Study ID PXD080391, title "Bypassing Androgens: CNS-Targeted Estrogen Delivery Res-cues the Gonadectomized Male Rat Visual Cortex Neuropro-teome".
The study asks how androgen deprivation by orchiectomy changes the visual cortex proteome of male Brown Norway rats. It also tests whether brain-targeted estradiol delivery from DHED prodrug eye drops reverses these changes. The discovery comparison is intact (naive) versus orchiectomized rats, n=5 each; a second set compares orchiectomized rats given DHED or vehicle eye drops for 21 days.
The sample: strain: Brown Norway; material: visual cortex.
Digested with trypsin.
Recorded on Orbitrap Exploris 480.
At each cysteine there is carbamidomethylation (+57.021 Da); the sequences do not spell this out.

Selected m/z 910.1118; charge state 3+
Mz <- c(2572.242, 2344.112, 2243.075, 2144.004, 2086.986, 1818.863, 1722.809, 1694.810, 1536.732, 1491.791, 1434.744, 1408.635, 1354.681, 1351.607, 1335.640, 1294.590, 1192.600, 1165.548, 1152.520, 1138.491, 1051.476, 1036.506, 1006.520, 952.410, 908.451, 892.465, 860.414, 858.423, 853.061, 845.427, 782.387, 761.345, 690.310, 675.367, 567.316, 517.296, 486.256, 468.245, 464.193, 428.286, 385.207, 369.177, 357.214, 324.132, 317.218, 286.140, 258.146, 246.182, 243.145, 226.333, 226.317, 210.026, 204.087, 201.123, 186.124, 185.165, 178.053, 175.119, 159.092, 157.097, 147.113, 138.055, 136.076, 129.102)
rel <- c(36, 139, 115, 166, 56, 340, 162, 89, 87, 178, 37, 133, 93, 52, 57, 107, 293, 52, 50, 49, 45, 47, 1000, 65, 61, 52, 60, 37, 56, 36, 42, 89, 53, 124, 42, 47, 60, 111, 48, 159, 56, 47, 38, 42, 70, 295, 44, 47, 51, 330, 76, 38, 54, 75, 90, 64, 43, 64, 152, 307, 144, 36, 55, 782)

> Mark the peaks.
a2	129.102
Y immonium	136.076
y1	147.113
b2	157.097
W immonium	159.092
int(GK)	186.124
int(VT)	201.123
int(GGK)	243.145
y2	246.182
a3	258.146
b3	286.140
y3	317.218
int(GHE)	324.132
a4	357.214
b4	385.207
b5-H2O	468.245
b5	486.256
y5	517.296
b6-H2O	567.316
y7	675.367
y15++	782.387
b9	908.451
y10	1006.520
b10	1036.506
b11	1165.548
y11	1192.600
b12	1294.590
b13	1351.607
b14	1408.635
y14	1434.744
b15	1536.732
a16	1694.810
b16	1722.809
y19	2086.986
y20	2144.004
y21	2243.075
y22	2344.112
y24	2572.242

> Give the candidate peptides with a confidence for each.
GVEVTVGHEQEEGGKWPYAGTAEAVK 0.99

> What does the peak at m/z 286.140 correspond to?
The ion observed at m/z 286.140 is b3. It represents the first 3 residues (GVE), charge 1+.

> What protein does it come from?
ES1 protein homolog, mitochondrial (P56571), residues 187 to 212 (shared; other genes: 1).

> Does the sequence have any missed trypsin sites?
Missed sites: 1, after K15.